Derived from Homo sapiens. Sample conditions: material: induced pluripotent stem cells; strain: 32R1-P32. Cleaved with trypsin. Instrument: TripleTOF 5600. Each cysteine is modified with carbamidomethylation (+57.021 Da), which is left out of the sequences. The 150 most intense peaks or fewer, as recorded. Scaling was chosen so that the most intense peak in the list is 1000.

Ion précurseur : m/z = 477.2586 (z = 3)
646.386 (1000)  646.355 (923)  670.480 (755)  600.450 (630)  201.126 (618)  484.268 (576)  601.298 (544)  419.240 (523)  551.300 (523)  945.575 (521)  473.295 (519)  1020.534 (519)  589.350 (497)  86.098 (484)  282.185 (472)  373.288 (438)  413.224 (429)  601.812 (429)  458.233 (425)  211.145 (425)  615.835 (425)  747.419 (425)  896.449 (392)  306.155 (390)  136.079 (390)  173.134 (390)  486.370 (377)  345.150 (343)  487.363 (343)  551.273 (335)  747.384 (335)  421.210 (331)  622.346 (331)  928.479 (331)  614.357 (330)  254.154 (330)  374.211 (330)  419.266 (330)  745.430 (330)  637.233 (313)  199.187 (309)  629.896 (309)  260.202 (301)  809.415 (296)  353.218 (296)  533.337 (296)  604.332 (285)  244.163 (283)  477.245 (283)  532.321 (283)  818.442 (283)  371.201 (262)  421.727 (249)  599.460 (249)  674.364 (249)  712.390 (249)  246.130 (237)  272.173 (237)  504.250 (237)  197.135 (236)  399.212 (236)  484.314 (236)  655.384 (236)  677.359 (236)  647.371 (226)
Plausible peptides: {"LSAYVSYGGLLMR": "firm"}
PTMs: none; Precursor error: +7.3 ppm; Bond coverage: 8 of 12; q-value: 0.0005; Observed mass: 1428.754 Da; Stretches of unproven order: L1-S2, A3-V5, M12-R13
Peak annotations: 306.155 (y2) | 419.240 (y3) | 532.321 (y4) | 589.350 (y5) | 646.355 (y6) | 809.415 (y7) | 896.449 (y8) | 201.126 (b2) | 254.154 (b3-18) | 244.163 (a3) | 86.098 (imm(L/I))